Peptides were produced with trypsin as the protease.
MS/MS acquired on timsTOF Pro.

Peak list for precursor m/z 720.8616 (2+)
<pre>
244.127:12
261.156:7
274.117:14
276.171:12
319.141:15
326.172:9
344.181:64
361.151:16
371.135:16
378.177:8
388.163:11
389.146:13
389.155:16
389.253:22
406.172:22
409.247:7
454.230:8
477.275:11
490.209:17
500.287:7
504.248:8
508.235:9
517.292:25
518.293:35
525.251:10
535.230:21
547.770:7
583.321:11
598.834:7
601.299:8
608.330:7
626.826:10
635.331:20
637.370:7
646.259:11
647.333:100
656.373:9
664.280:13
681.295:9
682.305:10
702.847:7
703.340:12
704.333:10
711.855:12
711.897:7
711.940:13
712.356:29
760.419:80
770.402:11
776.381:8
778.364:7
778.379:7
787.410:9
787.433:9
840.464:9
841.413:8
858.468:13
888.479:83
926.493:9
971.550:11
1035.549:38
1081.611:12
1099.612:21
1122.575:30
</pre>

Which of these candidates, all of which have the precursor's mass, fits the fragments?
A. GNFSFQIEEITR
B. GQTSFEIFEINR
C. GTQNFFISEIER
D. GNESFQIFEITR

GNFSFQIEEITR (A).

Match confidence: firm
Annotated peaks:
276.17 y2
319.14 b3
326.17 internal-EIT-18
344.18 internal-EIT
378.18 a4
388.16 b4-18
389.15 b4-17
389.25 y3
406.17 b4
500.29 y4-18
518.29 y4
535.23 b5-18
626.83 y10-17^2+
635.33 y10^2+
647.33 y5
664.28 b6-17
681.30 b6
711.86 p-18^2+
712.36 p-17^2+
760.42 y6
776.38 b7-18
888.48 y7
1035.55 y8
1122.58 y9